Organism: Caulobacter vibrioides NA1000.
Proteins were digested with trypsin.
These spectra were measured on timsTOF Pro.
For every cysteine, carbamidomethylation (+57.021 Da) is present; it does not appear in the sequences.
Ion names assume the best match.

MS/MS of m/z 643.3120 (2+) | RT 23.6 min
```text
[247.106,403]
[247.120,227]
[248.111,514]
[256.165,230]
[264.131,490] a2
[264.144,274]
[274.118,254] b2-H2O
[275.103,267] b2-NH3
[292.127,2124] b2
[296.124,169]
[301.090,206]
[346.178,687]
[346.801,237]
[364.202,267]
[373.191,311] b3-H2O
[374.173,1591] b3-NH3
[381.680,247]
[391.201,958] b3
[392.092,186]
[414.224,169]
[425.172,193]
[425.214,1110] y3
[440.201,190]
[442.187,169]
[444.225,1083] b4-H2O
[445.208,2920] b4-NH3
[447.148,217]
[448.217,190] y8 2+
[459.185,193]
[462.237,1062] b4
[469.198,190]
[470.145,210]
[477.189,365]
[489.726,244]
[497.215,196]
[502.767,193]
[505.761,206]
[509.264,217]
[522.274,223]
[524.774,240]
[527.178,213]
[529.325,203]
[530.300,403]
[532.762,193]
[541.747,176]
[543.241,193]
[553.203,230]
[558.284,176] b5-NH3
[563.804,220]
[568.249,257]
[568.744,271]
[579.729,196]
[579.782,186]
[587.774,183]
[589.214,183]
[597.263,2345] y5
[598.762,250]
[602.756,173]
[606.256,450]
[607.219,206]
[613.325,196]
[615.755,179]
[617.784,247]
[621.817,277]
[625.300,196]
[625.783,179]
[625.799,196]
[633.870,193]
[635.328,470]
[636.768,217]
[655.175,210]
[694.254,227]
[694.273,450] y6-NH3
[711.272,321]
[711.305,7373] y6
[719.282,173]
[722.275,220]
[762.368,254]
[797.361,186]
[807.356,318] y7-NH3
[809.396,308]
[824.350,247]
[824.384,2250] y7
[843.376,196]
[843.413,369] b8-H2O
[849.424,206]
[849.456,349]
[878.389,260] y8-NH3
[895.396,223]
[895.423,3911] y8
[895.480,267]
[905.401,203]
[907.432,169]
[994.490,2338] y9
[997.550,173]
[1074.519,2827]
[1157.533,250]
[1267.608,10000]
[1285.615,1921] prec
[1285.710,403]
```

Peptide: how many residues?
It has 11 residues.

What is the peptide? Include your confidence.
QYVAINGDYRS
Match confidence: 0.99